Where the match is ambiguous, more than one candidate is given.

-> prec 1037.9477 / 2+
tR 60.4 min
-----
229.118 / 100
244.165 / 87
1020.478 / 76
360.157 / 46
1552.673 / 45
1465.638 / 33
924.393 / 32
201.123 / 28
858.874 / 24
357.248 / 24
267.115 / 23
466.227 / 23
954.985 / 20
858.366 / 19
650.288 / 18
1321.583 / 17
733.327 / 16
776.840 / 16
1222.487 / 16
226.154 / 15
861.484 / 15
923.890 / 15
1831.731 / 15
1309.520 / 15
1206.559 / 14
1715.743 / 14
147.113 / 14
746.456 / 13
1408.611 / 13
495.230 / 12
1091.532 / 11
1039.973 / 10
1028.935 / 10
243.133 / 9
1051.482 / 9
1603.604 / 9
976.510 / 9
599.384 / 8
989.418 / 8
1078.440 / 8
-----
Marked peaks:
229.118  b2
244.165  y2
360.157  b3
1552.673  y14
1465.638  y13
924.393  y16²⁺+i
201.123  a2
858.874  y15²⁺+i
357.248  y3
858.366  y15²⁺
1321.583  y11
733.327  y13²⁺
776.840  y14²⁺
226.154  y2-H2O
861.484  y7
923.890  y16²⁺
1831.731  b16
1206.559  y10
1715.743  y15
147.113  y1
746.456  y6
1408.611  y12
1091.532  y9
1028.935  precursor-H2O²⁺
976.510  y8
599.384  y5
Assignment: VEMYSGSDDDDDFNKLPK
P(correct): 0.99
Runners-up: none
Precursor error: -1.4 ppm
Explained intensity: 72%
From protein: Eukaryotic translation initiation factor 5B (EIF5B, O60841)
Position in protein: 131-148
Residues whose order the peaks leave open: V1-E2, N14-K15

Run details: Taxonomy: Homo sapiens. Conditions of this sample: strain: K562; treatment: none (nuclear proteome); extract: nuclear extract, FASP digest; method: label-free, SAX fractionation; fraction: SAX pH 3. The proteins underwent trypsin digestion. The spectra were recorded with HCD fragmentation.